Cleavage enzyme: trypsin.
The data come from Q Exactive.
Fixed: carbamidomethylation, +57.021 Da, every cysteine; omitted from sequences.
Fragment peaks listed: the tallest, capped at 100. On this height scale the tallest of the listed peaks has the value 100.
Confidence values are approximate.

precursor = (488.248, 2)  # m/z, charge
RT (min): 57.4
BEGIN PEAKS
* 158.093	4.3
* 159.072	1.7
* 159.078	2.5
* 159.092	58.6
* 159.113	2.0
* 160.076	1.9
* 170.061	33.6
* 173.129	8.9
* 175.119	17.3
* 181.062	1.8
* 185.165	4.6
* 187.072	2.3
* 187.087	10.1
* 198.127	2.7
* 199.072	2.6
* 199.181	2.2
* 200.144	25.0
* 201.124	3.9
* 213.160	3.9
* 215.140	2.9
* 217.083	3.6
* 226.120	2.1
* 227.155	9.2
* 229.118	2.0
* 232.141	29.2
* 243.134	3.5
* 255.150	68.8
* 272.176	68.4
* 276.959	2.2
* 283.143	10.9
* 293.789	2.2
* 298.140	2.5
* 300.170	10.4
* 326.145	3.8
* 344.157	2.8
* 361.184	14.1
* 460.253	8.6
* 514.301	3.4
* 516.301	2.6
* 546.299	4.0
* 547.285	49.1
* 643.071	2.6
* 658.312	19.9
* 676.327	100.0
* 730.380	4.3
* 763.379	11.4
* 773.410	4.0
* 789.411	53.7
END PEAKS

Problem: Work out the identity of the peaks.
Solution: 175.119 [y1 +R], 232.141 [y2 +G], 361.184 [y3 +E], 460.253 [y4 +V], 547.285 [y5 +S], 676.327 [y6 +E], 789.411 [y7 +L], 300.170 [b2 +WL], 158.093 [y1-NH3], 344.157 [y3-NH3], 658.312 [y6-H2O], 272.176 [a2], 159.078 [int. EG-CO], 187.072 [int. EG], 199.072 [int. ES-H2O], 201.124 [int. VE-CO], 215.140 [int. LE-CO], 217.083 [int. ES], 229.118 [int. VE], 243.134 [int. LE], 159.092 [imm W]

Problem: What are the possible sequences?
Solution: WLESVEGR (99%)

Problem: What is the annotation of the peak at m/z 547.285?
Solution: The ion y5 accounts for m/z 547.285: the last 5 residues (SVEGR), charge 1+.

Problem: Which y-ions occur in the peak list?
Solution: y1, y2, y3, y4, y5, y6 and y7.

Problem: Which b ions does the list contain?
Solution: b2.